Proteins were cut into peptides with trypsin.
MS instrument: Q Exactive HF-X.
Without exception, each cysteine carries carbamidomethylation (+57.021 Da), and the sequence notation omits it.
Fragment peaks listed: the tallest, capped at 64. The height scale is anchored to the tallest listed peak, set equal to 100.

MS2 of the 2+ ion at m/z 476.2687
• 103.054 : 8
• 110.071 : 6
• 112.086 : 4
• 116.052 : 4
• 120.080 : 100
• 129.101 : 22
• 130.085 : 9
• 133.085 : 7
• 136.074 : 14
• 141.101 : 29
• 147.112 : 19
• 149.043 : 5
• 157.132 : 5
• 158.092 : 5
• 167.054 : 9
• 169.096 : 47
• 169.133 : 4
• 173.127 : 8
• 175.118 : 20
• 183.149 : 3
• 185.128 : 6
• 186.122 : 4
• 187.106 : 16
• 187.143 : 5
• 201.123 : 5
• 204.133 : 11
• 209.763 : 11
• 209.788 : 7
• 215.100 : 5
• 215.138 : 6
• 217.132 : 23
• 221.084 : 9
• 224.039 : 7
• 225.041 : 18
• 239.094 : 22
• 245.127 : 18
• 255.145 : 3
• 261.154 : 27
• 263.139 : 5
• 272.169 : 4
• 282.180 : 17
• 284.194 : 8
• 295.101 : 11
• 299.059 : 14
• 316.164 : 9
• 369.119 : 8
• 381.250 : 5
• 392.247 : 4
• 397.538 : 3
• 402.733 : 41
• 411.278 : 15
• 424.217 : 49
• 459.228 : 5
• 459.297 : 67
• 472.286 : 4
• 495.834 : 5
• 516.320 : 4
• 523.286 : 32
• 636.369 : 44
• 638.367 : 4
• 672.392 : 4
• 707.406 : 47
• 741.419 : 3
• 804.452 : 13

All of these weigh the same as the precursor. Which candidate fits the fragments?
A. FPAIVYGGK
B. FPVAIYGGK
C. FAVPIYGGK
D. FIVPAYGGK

(A)
Counting the matched b and y ions gives 11 for A, 8 for B, 6 for C and 6 for D.

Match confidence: confident, 99%
Peak labels: 120.080 is immonium F, 129.101 is y1-H2O, 130.085 is y1-NH3, 136.074 is immonium Y, 141.101 is int(PA-CO), 147.112 is y1, 157.132 is int(AI-CO), 169.096 is int(PA), 185.128 is int(AI), 186.122 is y2-H2O, 187.106 is y2-NH3, 204.133 is y2, 217.132 is a2, 245.127 is b2, 261.154 is y3, 263.139 is int(VY), 282.180 is int(PAI), 284.194 is int(AIV), 316.164 is b3, 381.250 is int(PAIV), 402.733 is y8(2+), 424.217 is y4, 523.286 is y5, 636.369 is y6, 707.406 is y7, 804.452 is y8